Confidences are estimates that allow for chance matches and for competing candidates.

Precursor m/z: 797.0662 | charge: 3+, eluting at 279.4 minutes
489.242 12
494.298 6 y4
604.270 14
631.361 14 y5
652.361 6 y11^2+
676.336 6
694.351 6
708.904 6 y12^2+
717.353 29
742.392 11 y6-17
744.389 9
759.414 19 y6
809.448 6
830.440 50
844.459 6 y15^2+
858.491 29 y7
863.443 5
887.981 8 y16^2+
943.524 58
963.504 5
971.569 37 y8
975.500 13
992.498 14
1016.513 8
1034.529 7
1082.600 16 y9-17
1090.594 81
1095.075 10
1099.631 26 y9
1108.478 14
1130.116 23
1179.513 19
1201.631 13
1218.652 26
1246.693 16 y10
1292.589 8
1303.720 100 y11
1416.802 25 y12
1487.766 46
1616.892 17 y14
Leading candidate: AEGEGGNSAEALGFQLVQHFSLK (prob. 99%)
Elemental formula: C105H161N29O35
Precursor error: +2.4 ppm
Cleavages seen: 12 of 22
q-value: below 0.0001
Protein match: M16 family peptidase, putative (BN1205_031390, B9QNA3)
Species: Toxoplasma gondii
Measured neutral mass: 2388.177 Da
Order not shown by the fragments: A1-N7, E10-A11, F20-K23

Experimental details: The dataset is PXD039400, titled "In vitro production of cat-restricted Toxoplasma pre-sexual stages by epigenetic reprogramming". Organisms in this study: Homo sapiens and Toxoplasma gondii RH. Sample details: strain: RH AP2XII-1 mAID / AP2XI-2 mAID; material: infected human foreskin fibroblast cells; genotype: AP2XII-1 and AP2XI-2 conditional double knockdown (auxin-inducible degron); treatment: indole-3-acetic acid (AP2 depletion); time: 48 h; medium: DMEM with 10% fetal bovine serum. Proteins were subjected to digestion with trypsin. The data come from Q Exactive HF.